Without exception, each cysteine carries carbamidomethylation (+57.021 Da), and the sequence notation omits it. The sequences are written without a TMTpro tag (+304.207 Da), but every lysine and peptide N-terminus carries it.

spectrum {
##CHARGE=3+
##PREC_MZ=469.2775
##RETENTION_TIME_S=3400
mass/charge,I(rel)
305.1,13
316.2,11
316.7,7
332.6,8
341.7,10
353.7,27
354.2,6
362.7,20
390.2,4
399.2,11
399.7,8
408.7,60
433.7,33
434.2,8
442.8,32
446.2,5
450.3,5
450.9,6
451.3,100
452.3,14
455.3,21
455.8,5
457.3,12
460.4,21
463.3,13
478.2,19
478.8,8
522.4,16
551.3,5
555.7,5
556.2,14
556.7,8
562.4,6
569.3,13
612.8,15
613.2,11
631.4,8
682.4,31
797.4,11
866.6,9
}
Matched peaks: y4-H2O++ (353.7); y4++ (362.7); b4-H2O++ (390.2); b4++ (399.2); b5-H2O++ (433.7); b5++ (442.8); y1 (451.3); y1 isotope (452.3); precursor-H2O+++ (463.3); b6++ (478.2); y2 (522.4); b2-H2O (551.3); b2 (569.3); b3 (682.4); b4 (797.4)
Interpretation: YTIDSAK [firm, 99%]
Theoretical neutral mass: 1404.8110 Da
Precursor error: -0.2 ppm
Bonds covered: 5 of 6

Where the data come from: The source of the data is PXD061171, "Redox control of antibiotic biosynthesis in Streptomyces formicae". The specimen is from Streptomyces formicae. Experimental condition: material: whole-cell biomass; medium: SFM agar; time: 5 days growth. Digestion: trypsin. Spectra were acquired by CID fragmentation; the instrument was Orbitrap Eclipse. Low-resolution MS/MS; allow 0.5 m/z on fragment masses.